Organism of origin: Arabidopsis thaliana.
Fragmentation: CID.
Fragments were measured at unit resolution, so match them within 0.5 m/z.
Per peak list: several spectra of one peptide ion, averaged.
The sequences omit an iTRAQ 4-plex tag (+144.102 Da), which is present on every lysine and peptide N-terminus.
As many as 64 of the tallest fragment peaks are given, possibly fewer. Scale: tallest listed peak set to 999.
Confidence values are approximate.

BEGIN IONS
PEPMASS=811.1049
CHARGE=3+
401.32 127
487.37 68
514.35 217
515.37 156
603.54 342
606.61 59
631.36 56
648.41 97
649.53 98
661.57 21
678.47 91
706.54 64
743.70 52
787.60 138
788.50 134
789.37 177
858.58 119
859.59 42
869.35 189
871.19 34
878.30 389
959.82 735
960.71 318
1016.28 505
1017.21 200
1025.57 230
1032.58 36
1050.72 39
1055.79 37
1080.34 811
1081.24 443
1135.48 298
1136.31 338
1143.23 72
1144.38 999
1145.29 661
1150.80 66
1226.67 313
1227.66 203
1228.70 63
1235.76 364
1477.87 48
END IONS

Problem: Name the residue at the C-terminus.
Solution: R = arginine.

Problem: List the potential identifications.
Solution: QQLYQPFRPPSSPIPTQFR, probability 99%

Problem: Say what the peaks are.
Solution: 1080.34 is y18^2 | 959.82 is y16^2 | 1016.28 is y17^2 | 878.30 is y15^2 | 603.54 is b8^2 | 1226.67 is y11 | 514.35 is b3 | 1227.66 is y11 M+1 | 869.35 is y15-18^2 or y15-17^2 | 787.60 is b12^2 | 401.32 is b2 | 858.58 is y7 | 649.53 is a4 | 648.41 is y5 | 631.36 is y5-17 | 859.59 is y7 M+1 | 1055.79 is b17^2

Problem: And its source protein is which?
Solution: Rubisco accumulation factor 1.2, chloroplastic (RAF1.2, Q9SR19), residues 62 to 80.

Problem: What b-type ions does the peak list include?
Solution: b2, b3, b8, b12 and b17.